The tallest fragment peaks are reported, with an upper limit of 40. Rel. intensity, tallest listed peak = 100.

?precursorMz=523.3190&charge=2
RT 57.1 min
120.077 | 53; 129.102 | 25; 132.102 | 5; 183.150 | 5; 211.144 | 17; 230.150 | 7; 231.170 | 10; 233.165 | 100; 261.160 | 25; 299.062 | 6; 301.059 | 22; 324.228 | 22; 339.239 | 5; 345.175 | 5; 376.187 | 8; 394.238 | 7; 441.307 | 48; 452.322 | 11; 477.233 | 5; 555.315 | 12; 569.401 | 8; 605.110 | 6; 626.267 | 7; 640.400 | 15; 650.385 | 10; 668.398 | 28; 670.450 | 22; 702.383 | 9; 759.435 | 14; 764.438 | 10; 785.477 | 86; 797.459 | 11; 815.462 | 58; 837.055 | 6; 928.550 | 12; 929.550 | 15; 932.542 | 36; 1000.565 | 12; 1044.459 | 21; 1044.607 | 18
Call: LFDTKPLIV
How sure: firm
Other possibilities: none found
Modified residues: none
Calculated mass: 1044.6219 Da
Precursor error: +1.4 ppm
Bonds covered: 8 of 8
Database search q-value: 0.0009
Measured neutral mass: 1044.623 Da
Order not shown by the fragments: none
Fragment matches:
120.077 | 53 (?); 129.102 | 25 (?); 132.102 | 5 (?); 183.150 | 5 (internal-PL-CO); 211.144 | 17 (internal-PL); 230.150 | 7 (internal-TK); 231.170 | 10 (y2); 233.165 | 100 (a2); 261.160 | 25 (b2); 299.062 | 6 (?); 301.059 | 22 (?); 324.228 | 22 (internal-PLI); 339.239 | 5 (internal-KPL); 345.175 | 5 (internal-DTK); 376.187 | 8 (b3); 394.238 | 7 (?); 441.307 | 48 (y4); 452.322 | 11 (internal-KPLI); 477.233 | 5 (b4); 555.315 | 12 (?); 569.401 | 8 (y5); 605.110 | 6 (?); 626.267 | 7 (?); 640.400 | 15 (?); 650.385 | 10 (?); 668.398 | 28 (?); 670.450 | 22 (y6); 702.383 | 9 (b6); 759.435 | 14 (?); 764.438 | 10 (?); 785.477 | 86 (y7); 797.459 | 11 (b7-H2O); 815.462 | 58 (b7); 837.055 | 6 (?); 928.550 | 12 (b8); 929.550 | 15 (?); 932.542 | 36 (y8); 1000.565 | 12 (?); 1044.459 | 21 (?); 1044.607 | 18 (?)

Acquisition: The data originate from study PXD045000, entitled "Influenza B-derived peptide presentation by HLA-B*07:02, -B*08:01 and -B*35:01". Taxonomy: Homo sapiens. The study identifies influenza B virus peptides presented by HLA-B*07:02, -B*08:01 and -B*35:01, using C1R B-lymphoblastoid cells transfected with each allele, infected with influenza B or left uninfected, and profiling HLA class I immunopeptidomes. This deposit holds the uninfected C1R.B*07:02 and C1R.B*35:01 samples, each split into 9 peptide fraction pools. Conditions of this sample: strain: C1R.B*07:02; material: B-lymphoblastoid cells; genotype: transfected with HLA-B*07:02; treatment: uninfected; extract: HLA class I peptides immunopurified with W6/32 antibody; fraction: pool 6. Peptides analyzed as is, no protease digest. These spectra were measured on Q Exactive.